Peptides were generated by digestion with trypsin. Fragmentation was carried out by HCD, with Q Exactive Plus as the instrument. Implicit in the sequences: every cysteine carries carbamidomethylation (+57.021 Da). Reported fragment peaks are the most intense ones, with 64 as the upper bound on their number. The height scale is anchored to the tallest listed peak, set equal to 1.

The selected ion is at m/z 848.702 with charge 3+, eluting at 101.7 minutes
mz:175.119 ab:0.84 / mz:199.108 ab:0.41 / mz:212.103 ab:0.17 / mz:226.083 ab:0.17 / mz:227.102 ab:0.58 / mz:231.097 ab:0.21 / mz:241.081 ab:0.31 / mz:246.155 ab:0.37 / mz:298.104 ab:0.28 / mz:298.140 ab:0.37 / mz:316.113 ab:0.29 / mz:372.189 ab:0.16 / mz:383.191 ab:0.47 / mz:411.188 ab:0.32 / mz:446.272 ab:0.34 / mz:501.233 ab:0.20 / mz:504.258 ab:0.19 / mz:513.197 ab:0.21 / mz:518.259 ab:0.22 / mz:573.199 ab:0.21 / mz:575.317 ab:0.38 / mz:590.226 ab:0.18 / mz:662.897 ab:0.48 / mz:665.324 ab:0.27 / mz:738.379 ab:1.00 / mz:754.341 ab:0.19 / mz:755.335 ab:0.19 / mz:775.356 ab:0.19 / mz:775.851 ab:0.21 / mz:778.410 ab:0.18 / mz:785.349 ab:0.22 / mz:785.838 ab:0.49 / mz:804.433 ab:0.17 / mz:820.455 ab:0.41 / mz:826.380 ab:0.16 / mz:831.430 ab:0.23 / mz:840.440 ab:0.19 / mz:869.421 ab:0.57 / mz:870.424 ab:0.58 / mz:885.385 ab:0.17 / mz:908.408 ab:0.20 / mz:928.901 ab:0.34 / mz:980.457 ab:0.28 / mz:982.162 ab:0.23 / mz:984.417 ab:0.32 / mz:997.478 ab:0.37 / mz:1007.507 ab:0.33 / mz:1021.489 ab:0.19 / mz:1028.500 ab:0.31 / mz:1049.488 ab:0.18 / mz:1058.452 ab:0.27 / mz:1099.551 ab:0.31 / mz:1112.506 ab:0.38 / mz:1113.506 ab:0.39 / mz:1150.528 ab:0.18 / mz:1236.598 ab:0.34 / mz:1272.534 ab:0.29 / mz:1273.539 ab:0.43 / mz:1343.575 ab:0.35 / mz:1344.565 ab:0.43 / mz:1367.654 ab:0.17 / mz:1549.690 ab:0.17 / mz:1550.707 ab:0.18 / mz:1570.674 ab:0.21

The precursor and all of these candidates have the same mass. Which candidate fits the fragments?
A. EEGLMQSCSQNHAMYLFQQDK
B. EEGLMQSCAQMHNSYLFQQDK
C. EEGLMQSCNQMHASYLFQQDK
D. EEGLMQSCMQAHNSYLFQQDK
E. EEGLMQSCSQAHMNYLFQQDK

C, peptide EEGLMQSCNQMHASYLFQQDK. Matched b and y fragment ions: 7 for A, 8 for B, 11 for C, 8 for D and 7 for E.

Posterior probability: 0.99
Peaks accounted for: {"518.259": "y4", "665.324": "y5", "778.410": "y6", "1028.500": "y8", "1099.551": "y9", "1236.598": "y10", "1367.654": "y11", "885.385": "y14 2+", "928.901": "y15 2+", "1058.452": "y17 2+", "316.113": "b3", "372.189": "y3-H2O", "501.233": "y4-NH3", "984.417": "y16-NH3 2+", "241.081": "b2-H2O", "298.104": "b3-H2O", "411.188": "b4-H2O", "231.097": "a2"}
Probably mixed in: EGENTQIAEPEACDQMYESLAR (3+), giving y1 175.119, y2 246.155, y4 446.272, y5 575.317, y6 738.379, y7 869.421, y8 997.478, y9 1112.506, y10 1272.534, y11 1343.575